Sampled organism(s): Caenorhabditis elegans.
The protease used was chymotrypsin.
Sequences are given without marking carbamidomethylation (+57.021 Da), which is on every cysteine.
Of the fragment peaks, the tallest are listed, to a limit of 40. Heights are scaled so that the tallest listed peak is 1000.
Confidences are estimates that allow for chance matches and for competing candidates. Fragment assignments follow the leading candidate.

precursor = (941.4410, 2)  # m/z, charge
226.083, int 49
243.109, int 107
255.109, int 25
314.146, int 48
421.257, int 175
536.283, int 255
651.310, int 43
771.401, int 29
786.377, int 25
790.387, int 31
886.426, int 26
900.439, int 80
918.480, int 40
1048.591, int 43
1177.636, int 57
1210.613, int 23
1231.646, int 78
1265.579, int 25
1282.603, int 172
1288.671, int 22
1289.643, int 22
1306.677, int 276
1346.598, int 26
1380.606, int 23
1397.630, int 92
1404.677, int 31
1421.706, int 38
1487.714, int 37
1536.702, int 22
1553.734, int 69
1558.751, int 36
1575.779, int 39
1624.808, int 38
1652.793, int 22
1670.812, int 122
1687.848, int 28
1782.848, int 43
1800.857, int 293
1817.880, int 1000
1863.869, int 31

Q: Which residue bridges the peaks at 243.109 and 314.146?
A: The gap is 71.037, which matches alanine (A), residue mass 71.037.

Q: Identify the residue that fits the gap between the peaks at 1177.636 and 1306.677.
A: The gap equals 129.041 and corresponds to glutamate (E), which has a residue mass of 129.043.

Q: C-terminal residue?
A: Phenylalanine, symbol F.

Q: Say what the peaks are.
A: y(3) +RVF at 421.257 | y(4) +D at 536.283 | y(5) +D at 651.310 | y(8) +IKR at 1048.591 | y(9) +E at 1177.636 | y(10) +E at 1306.677 | y(11) +D at 1421.706 | b(2) +NQ at 243.109 | b(3) +A at 314.146 | b(11) at 1346.598 | y(6)-NH3 at 790.387 | y(7)-NH3 at 918.480 | y(10)-H2O at 1288.671 | y(10)-NH3 at 1289.643 | y(11)-NH3 at 1404.677 | y(13)-CH4SO at 1575.779 | b(2)-NH3 at 226.083 | b(11)-CH4SO at 1282.603 | b(12)-CH4SO at 1397.630 | b(13)-CH4SO at 1553.734 | b(14)-CH4SO at 1652.793

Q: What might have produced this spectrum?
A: NQAM[+15.9949]DEEIKRDDRVF (0.99)

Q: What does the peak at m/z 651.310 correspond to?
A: m/z 651.310 is assigned as y(5), that is, the last 5 residues (DDRVF), charge 1+.

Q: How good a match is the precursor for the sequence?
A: That is an error of -0.7 ppm, since the calculated m/z is 941.4416.

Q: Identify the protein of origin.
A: Pyruvate dehydrogenase E1 component subunit beta, mitochondrial (pdhb-1, O44451), residues 32 to 46.

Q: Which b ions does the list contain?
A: b2, b3 and b11.